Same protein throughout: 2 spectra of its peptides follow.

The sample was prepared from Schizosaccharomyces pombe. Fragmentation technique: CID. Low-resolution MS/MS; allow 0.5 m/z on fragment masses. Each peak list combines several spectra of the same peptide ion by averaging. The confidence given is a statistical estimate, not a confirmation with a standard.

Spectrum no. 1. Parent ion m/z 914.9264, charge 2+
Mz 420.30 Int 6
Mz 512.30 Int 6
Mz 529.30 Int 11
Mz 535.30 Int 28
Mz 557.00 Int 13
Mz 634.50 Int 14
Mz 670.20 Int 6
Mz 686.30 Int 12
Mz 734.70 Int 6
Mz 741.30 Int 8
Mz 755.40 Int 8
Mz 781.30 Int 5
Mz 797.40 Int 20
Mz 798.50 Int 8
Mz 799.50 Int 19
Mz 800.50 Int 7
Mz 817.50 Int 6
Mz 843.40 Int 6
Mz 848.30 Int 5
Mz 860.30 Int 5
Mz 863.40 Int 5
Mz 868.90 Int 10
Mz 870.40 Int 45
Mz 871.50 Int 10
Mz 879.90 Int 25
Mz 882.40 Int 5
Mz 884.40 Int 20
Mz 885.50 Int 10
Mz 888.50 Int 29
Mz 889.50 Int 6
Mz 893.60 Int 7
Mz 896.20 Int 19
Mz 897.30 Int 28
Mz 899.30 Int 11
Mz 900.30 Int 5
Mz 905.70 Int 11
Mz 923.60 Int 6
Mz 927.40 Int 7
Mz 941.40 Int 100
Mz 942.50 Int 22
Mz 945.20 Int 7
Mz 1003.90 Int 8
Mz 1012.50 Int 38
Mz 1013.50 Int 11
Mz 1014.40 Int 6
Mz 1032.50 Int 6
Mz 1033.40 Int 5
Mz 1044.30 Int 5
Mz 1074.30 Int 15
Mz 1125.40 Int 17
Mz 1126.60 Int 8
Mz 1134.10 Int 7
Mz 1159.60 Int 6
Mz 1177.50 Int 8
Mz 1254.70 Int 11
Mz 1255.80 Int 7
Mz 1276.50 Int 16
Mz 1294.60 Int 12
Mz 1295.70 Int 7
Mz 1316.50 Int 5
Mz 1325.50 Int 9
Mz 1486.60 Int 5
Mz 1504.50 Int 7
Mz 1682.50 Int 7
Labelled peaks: 420.30 is y3 | 535.30 is y4 | 634.50 is y5 | 686.30 is b6-H2O | 797.40 is y6 | 798.50 is y6 isotope | 799.50 is b7-H2O | 800.50 is b7-H2O isotope | 817.50 is b7 | 870.40 is b8-H2O | 871.50 is b8-H2O isotope | 884.40 is y7 | 885.50 is y7 isotope | 888.50 is b8 | 889.50 is b8 isotope | 905.70 is prec-H2O++ | 927.40 is b9-H2O | 941.40 is y8 | 942.50 is y8 isotope | 1012.50 is y9 | 1013.50 is y9 isotope | 1032.50 is b10 | 1177.50 is b11-H2O | 1254.70 is y11 | 1255.80 is y11 isotope | 1294.60 is b12 | 1295.70 is b12 isotope
Peptide call: ETIC(cam)AELAGSYVDLC(cam)K (prob. 0.99)

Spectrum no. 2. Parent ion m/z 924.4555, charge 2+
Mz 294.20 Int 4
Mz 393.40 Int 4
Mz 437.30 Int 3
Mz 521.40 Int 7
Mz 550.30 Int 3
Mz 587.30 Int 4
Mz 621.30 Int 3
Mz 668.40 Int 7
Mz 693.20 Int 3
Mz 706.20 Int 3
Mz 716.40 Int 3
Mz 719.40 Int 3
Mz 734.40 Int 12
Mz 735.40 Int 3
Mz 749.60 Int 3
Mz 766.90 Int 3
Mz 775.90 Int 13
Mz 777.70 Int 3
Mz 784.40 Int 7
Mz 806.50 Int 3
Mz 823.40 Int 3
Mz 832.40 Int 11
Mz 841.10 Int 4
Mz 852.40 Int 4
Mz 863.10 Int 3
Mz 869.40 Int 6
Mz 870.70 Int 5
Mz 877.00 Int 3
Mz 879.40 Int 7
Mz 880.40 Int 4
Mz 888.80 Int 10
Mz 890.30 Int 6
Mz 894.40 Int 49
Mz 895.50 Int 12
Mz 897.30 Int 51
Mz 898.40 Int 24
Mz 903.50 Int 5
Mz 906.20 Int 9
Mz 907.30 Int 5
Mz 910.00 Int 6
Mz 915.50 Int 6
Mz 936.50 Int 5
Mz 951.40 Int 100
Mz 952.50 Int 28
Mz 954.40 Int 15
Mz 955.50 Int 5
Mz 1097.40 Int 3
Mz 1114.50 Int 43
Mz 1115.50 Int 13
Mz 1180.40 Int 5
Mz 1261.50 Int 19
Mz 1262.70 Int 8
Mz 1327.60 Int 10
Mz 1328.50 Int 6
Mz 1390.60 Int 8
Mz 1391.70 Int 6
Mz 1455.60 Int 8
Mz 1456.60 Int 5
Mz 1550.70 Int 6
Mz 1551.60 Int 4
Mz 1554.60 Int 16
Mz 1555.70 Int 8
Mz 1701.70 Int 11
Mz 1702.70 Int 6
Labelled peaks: 294.20 is y2 | 587.30 is b5 | 668.40 is y5 | 706.20 is a6 | 716.40 is b6-H2O | 734.40 is b6 | 735.40 is b6 isotope | 775.90 is y12++ | 832.40 is y13++ | 869.40 is a7 | 879.40 is b7-H2O | 880.40 is b7-H2O isotope | 888.80 is y14++ | 894.40 is y7 | 895.50 is y7 isotope | 897.30 is b7 | 898.40 is b7 isotope | 915.50 is prec-H2O++ | 936.50 is b8-H2O | 951.40 is y8 | 952.50 is y8 isotope | 954.40 is b8 | 955.50 is b8 isotope | 1097.40 is y9-NH3 | 1114.50 is y9 | 1115.50 is y9 isotope | 1180.40 is b10 | 1261.50 is y10 | 1262.70 is y10 isotope | 1327.60 is b11 | 1328.50 is b11 isotope | 1390.60 is y11 | 1391.70 is y11 isotope | 1455.60 is b12 | 1456.60 is b12 isotope | 1550.70 is y12 | 1551.60 is y12 isotope | 1554.60 is b13 | 1555.70 is b13 isotope | 1701.70 is b14 | 1702.70 is b14 isotope
Peptide call: ALIC(cam)EFYGPEFQVFK (prob. 0.99)

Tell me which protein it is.
Pumilio homology domain family member 6 (puf6, Q9UU76).

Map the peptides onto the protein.
ETICAELAGSYVDLCK (192-207), ALICEFYGPEFQVFK (266-280).

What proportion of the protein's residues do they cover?
Sequence coverage is 5% (31 of 642 residues).